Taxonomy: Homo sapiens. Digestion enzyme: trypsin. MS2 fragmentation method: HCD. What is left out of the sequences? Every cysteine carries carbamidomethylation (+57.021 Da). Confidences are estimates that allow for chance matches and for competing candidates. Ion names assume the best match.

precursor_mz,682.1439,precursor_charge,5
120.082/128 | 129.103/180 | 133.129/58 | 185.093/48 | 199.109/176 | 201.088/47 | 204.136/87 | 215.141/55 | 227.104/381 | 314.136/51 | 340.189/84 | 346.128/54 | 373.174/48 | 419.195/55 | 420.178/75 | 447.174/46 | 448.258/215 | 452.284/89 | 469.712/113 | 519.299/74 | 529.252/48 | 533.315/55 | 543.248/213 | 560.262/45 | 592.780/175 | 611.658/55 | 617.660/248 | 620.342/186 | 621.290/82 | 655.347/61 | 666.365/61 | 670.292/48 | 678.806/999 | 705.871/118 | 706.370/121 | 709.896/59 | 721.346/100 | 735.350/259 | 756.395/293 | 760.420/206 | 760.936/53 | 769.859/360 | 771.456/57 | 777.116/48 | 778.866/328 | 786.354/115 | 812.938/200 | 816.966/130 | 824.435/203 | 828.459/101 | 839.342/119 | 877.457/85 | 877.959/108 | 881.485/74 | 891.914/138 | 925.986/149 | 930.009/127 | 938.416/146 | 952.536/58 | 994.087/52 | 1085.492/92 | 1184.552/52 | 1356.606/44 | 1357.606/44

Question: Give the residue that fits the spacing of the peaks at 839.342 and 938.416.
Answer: The spacing of 99.074 matches valine (V), whose residue mass is 99.068.

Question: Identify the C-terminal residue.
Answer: K = lysine.

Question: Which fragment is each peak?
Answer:
120.082  Imm-F
129.103  y1-H2O
185.093  internal SP
199.109  internal PE-CO
204.136  y2
215.141  internal IT
227.104  internal PE
314.136  internal SPE
340.189  internal PEI
346.128  internal TED
373.174  internal GDLS
419.195  internal FVGD
420.178  b7^2+
447.174  internal TTED
448.258  y4
469.712  b8^2+
519.299  y5
533.315  y10^2+
543.248  b9^2+
592.780  b10^2+
617.660  y17^3+
621.290  b11^2+
655.347  y12^2+
666.365  y6
670.292  b12-NH3^2+
678.806  b12^2+
705.871  y13^2+
706.370  y13^2+ isotope
735.350  b13^2+
756.395  y14^2+
769.859  b14-H2O^2+
778.866  b14^2+
812.938  y15^2+
824.435  y8
839.342  b7
877.457  y16^2+
877.959  y16^2+ isotope
891.914  b16^2+
925.986  y17^2+
938.416  b8
952.536  y9
1085.492  b9
1184.552  b10
1356.606  b12
1357.606  b12 isotope

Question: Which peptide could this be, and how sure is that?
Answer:
* DTSNHFHVFVGDLSPEITTEDIKSAFAPFGK | very strong, 99%

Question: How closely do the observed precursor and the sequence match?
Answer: Compared with the calculated m/z (682.1376), the error amounts to +9.2 ppm.